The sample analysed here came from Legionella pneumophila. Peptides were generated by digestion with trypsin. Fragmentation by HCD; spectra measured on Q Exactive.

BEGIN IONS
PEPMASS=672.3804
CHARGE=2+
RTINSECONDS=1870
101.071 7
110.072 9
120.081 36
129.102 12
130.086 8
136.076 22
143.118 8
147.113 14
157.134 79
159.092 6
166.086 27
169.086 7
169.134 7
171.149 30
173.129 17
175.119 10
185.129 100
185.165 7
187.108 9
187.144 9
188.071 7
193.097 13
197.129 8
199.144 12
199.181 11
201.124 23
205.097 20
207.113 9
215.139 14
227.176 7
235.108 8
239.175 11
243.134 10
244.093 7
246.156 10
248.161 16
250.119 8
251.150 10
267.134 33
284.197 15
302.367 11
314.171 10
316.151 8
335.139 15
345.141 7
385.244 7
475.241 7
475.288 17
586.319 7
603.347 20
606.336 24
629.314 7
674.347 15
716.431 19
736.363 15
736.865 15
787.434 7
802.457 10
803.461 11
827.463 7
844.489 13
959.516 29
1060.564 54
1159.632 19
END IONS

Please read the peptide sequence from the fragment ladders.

Precursor m/z 672.3804, charge 2+, neutral mass 1342.746 Da.

y ladder, read from the C-terminal end, beginning with water plus a proton (19.018):
y1 147.113: +128.095 = K
y2 248.161: +101.048 = T
y4 475.288: +227.127 = tentatively A + R, or L/I + N, or Q + V, order unknown
y5 603.347: +128.059 = Q
y6 716.431: +113.084 = L/I
y7 844.489: +128.058 = Q
y8 959.516: +115.027 = D
y9 1060.564: +101.048 = T
y10 1159.632: +99.068 = V
From the last y ion to the intact peptide (MH+): 184.12 = tentatively A + L/I, order unknown

Starting from a proton (1.007), the b series reads from the N-terminus:
b2 185.129: +184.122 = tentatively A + L/I, order unknown
b3 284.197: +99.068 = V
b4 385.244: +101.047 = T

The steps fix [gap 184.122]VTDQLQ[gap 227.127]TK, where a mass stands for residues that they leave open. Mass does not tell L from I, so L stands for either.

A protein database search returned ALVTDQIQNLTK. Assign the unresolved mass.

184.122: AL, 184.121 by calculation
227.127: NL, 227.127 by calculation
The whole peptide comes to 1342.746 Da, against 1342.746 measured.

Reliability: very strong
Fragment annotation:
m/z 101.071: Q immonium
m/z 129.102: y1-18
m/z 130.086: y1-17
m/z 147.113: y1
m/z 157.134: a2
m/z 173.129: int(VT-28)
m/z 185.129: b2
m/z 187.144: int(LT-28)
m/z 197.129: int(LT-18)
m/z 201.124: int(VT)
m/z 215.139: int(LT)
m/z 244.093: int(DQ)
m/z 248.161: y2
m/z 284.197: b3
m/z 316.151: int(VTD)
m/z 345.141: int(TDQ)
m/z 385.244: b4
m/z 475.288: y4
m/z 586.319: y5-17
m/z 603.347: y5
m/z 716.431: y6
m/z 827.463: y7-17
m/z 844.489: y7
m/z 959.516: y8
m/z 1060.564: y9
m/z 1159.632: y10